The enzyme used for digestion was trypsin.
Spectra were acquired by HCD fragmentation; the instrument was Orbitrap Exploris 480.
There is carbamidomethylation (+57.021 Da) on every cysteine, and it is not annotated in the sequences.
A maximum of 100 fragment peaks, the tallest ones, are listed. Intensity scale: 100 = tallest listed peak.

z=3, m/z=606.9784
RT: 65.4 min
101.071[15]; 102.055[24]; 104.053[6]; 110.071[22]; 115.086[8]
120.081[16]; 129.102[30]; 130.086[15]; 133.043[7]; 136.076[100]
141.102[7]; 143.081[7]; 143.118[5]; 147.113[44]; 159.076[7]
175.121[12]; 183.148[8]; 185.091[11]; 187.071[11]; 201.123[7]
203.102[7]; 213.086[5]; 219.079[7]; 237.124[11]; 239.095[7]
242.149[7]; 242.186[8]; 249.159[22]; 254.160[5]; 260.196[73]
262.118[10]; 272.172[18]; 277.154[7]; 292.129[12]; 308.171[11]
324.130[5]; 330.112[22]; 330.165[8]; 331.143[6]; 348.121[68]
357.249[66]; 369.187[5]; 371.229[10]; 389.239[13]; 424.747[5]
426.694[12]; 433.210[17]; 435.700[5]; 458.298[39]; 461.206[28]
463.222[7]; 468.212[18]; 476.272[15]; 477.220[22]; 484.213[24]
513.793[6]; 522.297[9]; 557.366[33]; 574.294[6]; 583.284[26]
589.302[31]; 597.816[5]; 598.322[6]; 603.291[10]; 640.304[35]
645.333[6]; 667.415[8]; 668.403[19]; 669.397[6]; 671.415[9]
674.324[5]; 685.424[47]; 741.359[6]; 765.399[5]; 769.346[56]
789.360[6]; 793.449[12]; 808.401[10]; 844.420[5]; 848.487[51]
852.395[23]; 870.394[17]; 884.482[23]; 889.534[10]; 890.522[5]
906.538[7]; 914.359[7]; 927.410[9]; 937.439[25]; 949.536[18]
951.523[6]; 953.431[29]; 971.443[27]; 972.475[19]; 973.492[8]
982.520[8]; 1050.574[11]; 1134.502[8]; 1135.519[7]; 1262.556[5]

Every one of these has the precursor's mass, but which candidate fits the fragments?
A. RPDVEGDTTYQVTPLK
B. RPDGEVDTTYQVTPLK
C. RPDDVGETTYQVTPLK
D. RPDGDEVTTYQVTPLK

Option C: RPDDVGETTYQVTPLK. Matches (b and y ions) = 18 for A, 18 for B, 21 for C and 18 for D.

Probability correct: 99%
Annotation: {"101.07": "Imm-Q", "102.06": "Imm-E", "129.10": "y1-H2O", "130.09": "y1-NH3", "136.08": "Imm-Y", "147.11": "y1", "159.08": "internal GE-CO", "185.09": "internal PD-CO", "187.07": "internal GE", "201.12": "internal VT", "203.10": "internal TT", "213.09": "internal PD", "242.19": "y2-H2O", "254.16": "b2", "260.20": "y2", "292.13": "internal YQ", "357.25": "y3", "369.19": "b3", "424.75": "y7^2", "426.69": "b8-H2O^2", "435.70": "b8^2", "458.30": "y4", "477.22": "b9-H2O^2", "484.21": "b4", "557.37": "y5", "583.28": "b5", "640.30": "b6", "667.42": "y6-H2O", "668.40": "y6-NH3", "685.42": "y6", "769.35": "b7", "848.49": "y7", "870.39": "b8", "949.54": "y8", "953.43": "b9-H2O", "971.44": "b9", "1050.57": "y9", "1134.50": "b10", "1262.56": "b11"}